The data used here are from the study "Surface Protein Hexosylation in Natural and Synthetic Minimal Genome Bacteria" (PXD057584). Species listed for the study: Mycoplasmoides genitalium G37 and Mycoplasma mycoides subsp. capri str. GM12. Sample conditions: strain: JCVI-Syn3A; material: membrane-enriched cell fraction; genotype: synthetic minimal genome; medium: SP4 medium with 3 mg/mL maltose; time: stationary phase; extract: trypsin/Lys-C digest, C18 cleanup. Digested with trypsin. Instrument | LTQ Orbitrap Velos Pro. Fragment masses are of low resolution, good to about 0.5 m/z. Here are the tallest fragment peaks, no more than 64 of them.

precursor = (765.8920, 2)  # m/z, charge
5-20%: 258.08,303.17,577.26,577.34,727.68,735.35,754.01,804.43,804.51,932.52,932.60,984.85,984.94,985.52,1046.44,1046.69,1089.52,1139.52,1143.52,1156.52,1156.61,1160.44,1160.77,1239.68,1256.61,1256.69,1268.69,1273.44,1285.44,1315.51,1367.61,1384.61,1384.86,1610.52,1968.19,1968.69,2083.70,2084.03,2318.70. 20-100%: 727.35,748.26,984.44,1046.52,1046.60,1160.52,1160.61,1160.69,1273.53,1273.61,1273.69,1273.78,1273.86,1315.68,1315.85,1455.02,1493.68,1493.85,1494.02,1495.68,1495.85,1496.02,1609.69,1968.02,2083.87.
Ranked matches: not identified
Precursor neutral mass: 1529.769 Da